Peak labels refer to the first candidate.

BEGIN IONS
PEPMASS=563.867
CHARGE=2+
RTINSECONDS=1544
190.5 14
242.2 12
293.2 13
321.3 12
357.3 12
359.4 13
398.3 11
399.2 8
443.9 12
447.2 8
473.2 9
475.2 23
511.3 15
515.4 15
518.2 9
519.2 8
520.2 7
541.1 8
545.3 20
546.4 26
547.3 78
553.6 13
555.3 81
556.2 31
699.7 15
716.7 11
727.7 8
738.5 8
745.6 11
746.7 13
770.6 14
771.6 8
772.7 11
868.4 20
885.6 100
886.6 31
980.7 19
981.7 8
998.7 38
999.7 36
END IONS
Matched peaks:
515.4 y5
699.7 y7 +AL
770.6 y8 +A
885.6 y9 +D
998.7 y10 +I
242.2 b2 +KI
357.3 b3 +D
980.7 b10
555.3 parent-H2O^2
771.6 y8 M+1
886.6 y9 M+1
Peptide: KIDAALIAAIK [0.99]
Modifications: none | Elemental formula: C52H95N13O14 | Share of listed intensity explained: 43% | Bonds covered: 6 of 10

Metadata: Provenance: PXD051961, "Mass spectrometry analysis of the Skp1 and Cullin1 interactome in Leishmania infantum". In terms of species, the sample is from Leishmania infantum. Affinity purification–mass spectrometry was used to define the interactomes of the Cullin-1-RING ligase components SKP1 and CUL1 in Leishmania infantum promastigotes. Lines expressing endogenously tagged 3xmyc-mCherry::SKP1 or 3xmyc-mCherry::CUL1 (three replicates each) were immunoprecipitated with anti-myc beads and compared to the untagged parental Cas9 T7 line (two replicates) as a negative control. Protein digestion was performed with trypsin. Peptides were fragmented with CID and the spectra were recorded on LTQ Orbitrap Velos. Fragment tolerance: 0.5 m/z.